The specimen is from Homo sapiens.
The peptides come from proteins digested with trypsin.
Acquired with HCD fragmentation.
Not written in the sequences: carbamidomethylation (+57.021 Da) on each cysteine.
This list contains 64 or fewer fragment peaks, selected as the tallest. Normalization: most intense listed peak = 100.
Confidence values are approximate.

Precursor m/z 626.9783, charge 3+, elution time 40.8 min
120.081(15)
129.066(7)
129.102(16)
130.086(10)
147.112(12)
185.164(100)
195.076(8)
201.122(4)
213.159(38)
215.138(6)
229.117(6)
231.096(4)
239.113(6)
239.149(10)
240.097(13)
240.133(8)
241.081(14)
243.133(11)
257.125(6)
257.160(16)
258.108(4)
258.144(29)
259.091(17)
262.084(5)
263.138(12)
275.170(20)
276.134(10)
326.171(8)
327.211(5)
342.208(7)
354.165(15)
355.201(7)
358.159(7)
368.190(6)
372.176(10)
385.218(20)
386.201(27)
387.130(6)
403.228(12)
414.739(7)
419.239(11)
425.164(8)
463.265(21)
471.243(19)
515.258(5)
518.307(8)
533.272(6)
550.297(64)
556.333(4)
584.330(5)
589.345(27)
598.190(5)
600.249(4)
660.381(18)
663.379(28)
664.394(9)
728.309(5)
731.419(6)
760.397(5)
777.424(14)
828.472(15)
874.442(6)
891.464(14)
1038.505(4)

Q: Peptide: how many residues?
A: Number of residues: 15.

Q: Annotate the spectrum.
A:
147.11: y1 +K
275.17: y2 +Q
403.23: y3 +Q
550.30: y4 +F
663.38: y5 +L
777.42: y6 +N
891.46: y7 +N
1038.51: y8 +M[+15.9949]
213.16: b2 +LV
471.24: b4 +EE
584.33: b5 +I
129.10: y1-H2O
130.09: y1-NH3
257.16: y2-H2O
258.14: y2-NH3
385.22: y3-H2O
386.20: y3-NH3
533.27: y4-NH3
760.40: y6-NH3
874.44: y7-NH3
185.16: a2
556.33: a5
201.12: int. VE-CO
215.14: int. EI-CO
229.12: int. VE
231.10: int. EE-CO
240.10: int. EQ-H2O
241.08: int. EE-H2O
243.13: int. EI
257.13: int. QQ
258.11: int. EQ
259.09: int. EE
262.08: int. M[+15.9949]N
276.13: int. FQ
354.17: int. EEI-H2O
358.16: int. VEE
372.18: int. EEI
120.08: F immonium

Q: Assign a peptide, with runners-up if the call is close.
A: LVEEIEQM[+15.9949]NNLFQQK (secure)

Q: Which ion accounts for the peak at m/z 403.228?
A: The peak at m/z 403.228 comes from y3, that is, the last 3 residues (QQK), charge 1+.

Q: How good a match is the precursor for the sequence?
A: We calculate m/z 626.9804, so the error is -3.3 ppm.

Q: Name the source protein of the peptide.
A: Apoptosis-stimulating of p53 protein 2 (TP53BP2, Q13625), residues 210 to 224.

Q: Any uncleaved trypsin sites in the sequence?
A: No, none.